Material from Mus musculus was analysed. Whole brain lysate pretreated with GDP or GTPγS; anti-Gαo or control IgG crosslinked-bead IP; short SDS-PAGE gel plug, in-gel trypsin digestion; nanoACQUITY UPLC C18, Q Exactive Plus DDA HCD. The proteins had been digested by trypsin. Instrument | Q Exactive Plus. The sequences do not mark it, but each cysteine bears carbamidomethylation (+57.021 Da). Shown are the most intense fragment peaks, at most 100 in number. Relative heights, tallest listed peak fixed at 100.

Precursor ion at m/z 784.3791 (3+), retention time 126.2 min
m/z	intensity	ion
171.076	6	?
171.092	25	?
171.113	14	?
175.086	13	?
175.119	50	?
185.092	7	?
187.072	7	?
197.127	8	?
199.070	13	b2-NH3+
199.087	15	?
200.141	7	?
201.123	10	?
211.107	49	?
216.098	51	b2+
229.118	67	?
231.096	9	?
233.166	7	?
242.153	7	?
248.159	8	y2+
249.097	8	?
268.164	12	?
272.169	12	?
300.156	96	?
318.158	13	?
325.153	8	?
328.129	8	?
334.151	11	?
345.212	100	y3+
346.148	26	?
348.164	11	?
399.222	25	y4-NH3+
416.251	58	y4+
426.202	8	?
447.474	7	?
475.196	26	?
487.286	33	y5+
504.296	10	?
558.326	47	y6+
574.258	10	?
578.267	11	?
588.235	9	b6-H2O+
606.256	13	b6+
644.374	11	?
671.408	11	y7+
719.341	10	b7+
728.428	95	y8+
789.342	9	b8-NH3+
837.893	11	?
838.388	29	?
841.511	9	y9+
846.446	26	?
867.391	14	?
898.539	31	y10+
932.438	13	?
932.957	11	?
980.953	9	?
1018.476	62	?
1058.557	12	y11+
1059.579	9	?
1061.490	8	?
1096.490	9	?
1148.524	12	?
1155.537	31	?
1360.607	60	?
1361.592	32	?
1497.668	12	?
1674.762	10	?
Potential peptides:
  SQEGGFLSQTEECGLGLAAAPTK: 99%
Modified residues: only the fixed ones | Chemical formula: C99H159N27O37S | Calculated monoisotopic mass: 2350.1111 Da | Error: +1.9 ppm | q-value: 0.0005 | Protein match: Pannexin-2 (Panx2, Q6IMP4) | Protein positions: 541-563 | Order taken from the database: S1-Q2, E3-F6, S8-E12, T22-K23